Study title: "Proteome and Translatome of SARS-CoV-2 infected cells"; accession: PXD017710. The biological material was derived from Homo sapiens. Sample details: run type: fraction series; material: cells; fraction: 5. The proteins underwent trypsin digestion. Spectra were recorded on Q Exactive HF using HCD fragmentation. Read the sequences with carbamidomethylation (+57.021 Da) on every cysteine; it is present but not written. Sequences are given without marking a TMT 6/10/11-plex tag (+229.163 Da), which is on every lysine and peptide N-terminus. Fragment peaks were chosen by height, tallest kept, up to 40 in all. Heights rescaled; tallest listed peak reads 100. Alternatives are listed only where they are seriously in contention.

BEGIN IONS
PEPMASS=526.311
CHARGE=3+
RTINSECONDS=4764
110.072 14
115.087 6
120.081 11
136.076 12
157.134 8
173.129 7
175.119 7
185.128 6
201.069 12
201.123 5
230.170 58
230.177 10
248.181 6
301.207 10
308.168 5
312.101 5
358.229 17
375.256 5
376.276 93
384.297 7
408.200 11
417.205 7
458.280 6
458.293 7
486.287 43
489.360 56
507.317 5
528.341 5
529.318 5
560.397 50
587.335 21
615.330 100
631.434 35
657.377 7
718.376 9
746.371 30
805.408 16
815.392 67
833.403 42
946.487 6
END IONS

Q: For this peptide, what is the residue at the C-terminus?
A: K (lysine).

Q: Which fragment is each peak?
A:
376.276 y_1 +K
489.360 y_2 +L
560.397 y_3 +A
631.434 y_4 +A
301.207 b_1 +A
358.229 b_2 +G
486.287 b_3 +Q
615.330 b_4 +E
746.371 b_5 +M
833.403 b_6 +S
946.487 b_7 +L
815.392 b_6-H2O
458.293 a_3
587.335 a_4
718.376 a_5
805.408 a_6
157.134 internal-LA-CO
173.129 internal-SL-CO
185.128 internal-LA
201.123 internal-SL
230.170 whole tag

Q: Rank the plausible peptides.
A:
  AGQEMSLAALK (confidence 0.99)

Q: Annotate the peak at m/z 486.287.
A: What appears at m/z 486.287 is b_3, namely the first 3 residues (AGQ), charge 1+.